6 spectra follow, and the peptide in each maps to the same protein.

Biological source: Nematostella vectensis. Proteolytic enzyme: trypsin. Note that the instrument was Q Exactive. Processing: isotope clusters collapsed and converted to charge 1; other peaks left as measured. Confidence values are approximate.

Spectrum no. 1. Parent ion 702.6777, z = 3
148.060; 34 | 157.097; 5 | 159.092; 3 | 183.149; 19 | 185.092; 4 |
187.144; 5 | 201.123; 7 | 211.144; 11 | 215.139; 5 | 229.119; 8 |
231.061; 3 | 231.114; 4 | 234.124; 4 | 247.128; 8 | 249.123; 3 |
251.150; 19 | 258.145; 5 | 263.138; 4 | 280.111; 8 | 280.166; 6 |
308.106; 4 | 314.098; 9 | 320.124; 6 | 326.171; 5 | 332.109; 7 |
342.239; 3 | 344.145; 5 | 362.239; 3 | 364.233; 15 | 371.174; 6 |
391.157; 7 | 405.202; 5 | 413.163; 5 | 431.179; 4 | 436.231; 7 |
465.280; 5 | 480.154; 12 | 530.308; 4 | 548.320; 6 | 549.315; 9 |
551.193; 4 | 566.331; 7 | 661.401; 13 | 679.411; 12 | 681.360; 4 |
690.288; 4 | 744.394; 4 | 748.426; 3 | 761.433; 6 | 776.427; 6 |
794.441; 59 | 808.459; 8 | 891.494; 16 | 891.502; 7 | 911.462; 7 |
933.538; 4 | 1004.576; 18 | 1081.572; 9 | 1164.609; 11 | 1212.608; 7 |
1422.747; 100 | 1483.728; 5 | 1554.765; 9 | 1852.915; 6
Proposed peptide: LHLTTIDPIC[+57.0215]FGDAFTGVE 0.99
Peaks accounted for:
148.060	y1
157.097	int GV
183.149	int PI-CO
187.144	int LT-CO
211.144	int PI
215.139	int LT
229.119	y2-H2O
231.114	int FT-H2O
247.128	y2
249.123	int FT
251.150	b2
258.145	int TGV
280.111	int C[+57.0215]F-CO
308.106	int C[+57.0215]F
320.124	int FGD
326.171	int IDP
364.233	b3
371.174	int PIC[+57.0215]
405.202	y4
465.280	b4
480.154	int C[+57.0215]FGD
548.320	b5-H2O
566.331	b5
661.401	b6-H2O
679.411	b6
690.288	int PIC[+57.0215]FGD
776.427	b7-H2O
794.441	b7
891.494	b8
1004.576	b9
1164.609	b10
1483.728	b13
1554.765	b14

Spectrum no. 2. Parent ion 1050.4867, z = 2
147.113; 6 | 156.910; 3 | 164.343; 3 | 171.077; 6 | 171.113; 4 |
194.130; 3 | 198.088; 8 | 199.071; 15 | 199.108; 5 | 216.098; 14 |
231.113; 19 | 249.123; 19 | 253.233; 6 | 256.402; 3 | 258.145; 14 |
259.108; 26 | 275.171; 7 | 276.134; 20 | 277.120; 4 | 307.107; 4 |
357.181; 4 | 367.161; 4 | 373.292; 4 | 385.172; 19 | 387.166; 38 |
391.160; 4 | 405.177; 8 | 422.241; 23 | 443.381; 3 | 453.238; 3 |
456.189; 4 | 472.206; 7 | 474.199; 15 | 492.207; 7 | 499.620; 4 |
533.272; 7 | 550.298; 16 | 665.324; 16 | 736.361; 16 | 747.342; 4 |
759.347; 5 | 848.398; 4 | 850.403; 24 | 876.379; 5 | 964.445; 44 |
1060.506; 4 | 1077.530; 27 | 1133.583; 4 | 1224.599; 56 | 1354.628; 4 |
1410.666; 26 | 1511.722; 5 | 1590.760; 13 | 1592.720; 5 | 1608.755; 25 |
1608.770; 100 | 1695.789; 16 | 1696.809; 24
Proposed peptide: EFQSPTGEFLNNADQFQK 0.99
Peaks accounted for:
147.113	y1
171.113	int PT-CO
198.088	int QS-H2O
199.108	int PT
216.098	int QS
249.123	a2
258.145	y2-NH3
259.108	b2-H2O
275.171	y2
276.134	int FQ
277.120	b2
385.172	int PTGE
387.166	b3-H2O
391.160	int DQF
405.177	b3
422.241	y3
474.199	b4-H2O
492.207	b4
533.272	y4-NH3
550.298	y4
665.324	y5
736.361	y6
848.398	y15^2
850.403	y7
876.379	b8
964.445	y8
1060.506	y9-NH3
1077.530	y9
1224.599	y10
1410.666	y12
1511.722	y13
1590.760	y14-H2O
1608.770	y14
1695.789	y15

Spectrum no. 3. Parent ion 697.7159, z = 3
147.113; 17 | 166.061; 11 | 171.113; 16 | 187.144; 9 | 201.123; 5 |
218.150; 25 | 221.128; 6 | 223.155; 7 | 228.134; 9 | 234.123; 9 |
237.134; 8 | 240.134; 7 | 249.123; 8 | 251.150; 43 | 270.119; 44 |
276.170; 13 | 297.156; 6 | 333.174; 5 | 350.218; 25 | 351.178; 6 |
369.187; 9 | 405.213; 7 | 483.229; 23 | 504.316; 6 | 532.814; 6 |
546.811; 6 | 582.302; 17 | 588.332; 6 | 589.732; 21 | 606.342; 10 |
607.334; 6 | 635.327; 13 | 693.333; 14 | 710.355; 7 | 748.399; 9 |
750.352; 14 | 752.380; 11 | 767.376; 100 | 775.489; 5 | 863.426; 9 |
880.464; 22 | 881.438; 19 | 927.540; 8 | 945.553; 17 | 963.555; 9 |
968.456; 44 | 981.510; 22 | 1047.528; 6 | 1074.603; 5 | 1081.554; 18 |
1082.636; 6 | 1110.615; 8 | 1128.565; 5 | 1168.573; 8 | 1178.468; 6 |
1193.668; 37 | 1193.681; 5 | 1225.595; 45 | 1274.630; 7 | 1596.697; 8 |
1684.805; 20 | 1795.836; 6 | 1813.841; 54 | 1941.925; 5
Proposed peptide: LHVKPSISTFTLGQVNVHN 0.99
Peaks accounted for:
171.113	int LG
201.123	int SI
221.128	int TF-CO
223.155	a2
228.134	int QV
237.134	int HV
249.123	int TF
251.150	b2
270.119	y2
350.218	b3
351.178	y3-H2O
369.187	y3
483.229	y4
546.811	b10-H2O^2
582.302	y5
606.342	b11^2
693.333	y6-NH3
710.355	y6
750.352	y7-NH3
767.376	y7
775.489	b7
863.426	y8-NH3
880.464	y8
945.553	b9-H2O
963.555	b9
981.510	y9
1082.636	a10
1110.615	b10
1128.565	y10
1193.668	b11-H2O

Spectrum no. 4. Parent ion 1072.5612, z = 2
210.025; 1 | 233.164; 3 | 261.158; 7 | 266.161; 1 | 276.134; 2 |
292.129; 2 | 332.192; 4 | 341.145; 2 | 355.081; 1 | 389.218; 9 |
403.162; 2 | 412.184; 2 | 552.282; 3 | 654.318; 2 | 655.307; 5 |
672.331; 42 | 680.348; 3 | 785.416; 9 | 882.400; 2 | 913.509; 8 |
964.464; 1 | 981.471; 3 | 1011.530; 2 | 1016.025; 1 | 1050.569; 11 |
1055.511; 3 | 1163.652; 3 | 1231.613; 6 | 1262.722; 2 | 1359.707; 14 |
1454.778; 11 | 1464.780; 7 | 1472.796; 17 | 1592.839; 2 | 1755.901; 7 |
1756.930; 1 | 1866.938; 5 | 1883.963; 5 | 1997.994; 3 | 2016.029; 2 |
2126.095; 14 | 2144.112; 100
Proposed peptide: IFQYQSDVIHKIPNEANK 0.99
Peaks accounted for:
233.164	a2
261.158	b2
266.161	int HK
276.134	int FQ
292.129	int QY
332.192	y3
341.145	int PNE
389.218	b3
412.184	int PNEA
552.282	b4
654.318	y6-H2O
655.307	y6-NH3
672.331	y6
785.416	y7
882.400	b7
913.509	y8
981.471	b8
1016.025	y17^2
1050.569	y9
1163.652	y10
1231.613	b10
1262.722	y11
1359.707	b11
1454.778	b12-H2O
1464.780	y13
1472.796	b12
1592.839	y14
1755.901	y15
1866.938	b16-NH3
1883.963	b16
1997.994	b17
2144.112	precursor

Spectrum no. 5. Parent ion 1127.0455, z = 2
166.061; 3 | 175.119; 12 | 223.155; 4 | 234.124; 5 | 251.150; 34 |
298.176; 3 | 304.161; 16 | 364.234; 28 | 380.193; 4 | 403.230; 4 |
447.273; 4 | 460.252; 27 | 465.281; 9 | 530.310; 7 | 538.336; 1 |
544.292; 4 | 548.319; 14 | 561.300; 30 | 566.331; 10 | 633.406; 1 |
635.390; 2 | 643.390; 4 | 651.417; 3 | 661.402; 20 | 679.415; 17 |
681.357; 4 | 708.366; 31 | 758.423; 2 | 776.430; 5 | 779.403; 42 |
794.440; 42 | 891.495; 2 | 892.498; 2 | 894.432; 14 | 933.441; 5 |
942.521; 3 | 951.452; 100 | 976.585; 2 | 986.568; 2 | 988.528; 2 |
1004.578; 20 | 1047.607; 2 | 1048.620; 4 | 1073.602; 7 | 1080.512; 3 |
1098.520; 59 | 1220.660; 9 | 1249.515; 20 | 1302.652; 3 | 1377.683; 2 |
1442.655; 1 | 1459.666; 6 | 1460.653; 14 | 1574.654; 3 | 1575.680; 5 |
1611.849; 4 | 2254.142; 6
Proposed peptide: LHLTTIDPIC[+47.9847]FGDAFTGVER 0.90
Peaks accounted for:
175.119	y1
223.155	a2
251.150	b2
304.161	y2
364.234	b3
403.230	y3
447.273	b4-H2O
460.252	y4
465.281	b4
538.336	a5
548.319	b5-H2O
561.300	y5
566.331	b5
651.417	a6
661.402	b6-H2O
679.415	b6
708.366	y6
776.430	b7-H2O
779.403	y7
794.440	b7
891.495	b8
892.498	b8 iso1
894.432	y8
933.441	y9-H2O
951.452	y9
976.585	a9
986.568	b9-H2O
1004.578	b9
1080.512	y10-H2O
1098.520	y10
1249.515	y11

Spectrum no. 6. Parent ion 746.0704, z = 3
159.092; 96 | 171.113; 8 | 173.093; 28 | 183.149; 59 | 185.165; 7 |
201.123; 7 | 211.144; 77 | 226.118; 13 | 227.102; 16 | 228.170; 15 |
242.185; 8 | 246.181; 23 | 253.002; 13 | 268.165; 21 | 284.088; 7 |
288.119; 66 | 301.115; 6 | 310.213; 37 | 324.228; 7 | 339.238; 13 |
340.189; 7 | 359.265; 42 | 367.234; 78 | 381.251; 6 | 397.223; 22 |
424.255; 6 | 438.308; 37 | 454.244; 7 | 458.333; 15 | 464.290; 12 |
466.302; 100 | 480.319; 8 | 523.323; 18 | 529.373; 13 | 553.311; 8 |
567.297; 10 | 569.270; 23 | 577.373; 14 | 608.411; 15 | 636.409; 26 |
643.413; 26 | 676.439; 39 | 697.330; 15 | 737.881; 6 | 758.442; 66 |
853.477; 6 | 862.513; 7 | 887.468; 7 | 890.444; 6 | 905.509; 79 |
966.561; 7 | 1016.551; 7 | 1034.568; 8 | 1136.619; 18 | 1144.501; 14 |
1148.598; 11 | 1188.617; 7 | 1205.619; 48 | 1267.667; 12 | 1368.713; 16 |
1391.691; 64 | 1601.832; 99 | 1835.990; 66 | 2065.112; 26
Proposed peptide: TADLPELKTWDLEFLFGIK 0.99
Peaks accounted for:
159.092	imm W
173.093	b2
242.185	y2-H2O
288.119	b3
464.290	y4
577.373	y5
853.477	y7
966.561	y8
1267.667	y10
1368.713	y11
1835.990	y15

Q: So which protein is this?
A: Vitellogenin (NEMVEDRAFT_v1g205229, A7S177).

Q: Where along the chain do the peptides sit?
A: IFQYQSDVIHKIPNEANK (23-40), LHVKPSISTFTLGQVNVHN (956-974), LHLTTIDPICFGDAFTGVE (1059-1077), LHLTTIDPICFGDAFTGVER (1059-1078), TADLPELKTWDLEFLFGIK (1185-1203), EFQSPTGEFLNNADQFQK (1465-1482).

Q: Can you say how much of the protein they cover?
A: Coverage = 94/1488 residues = 6%.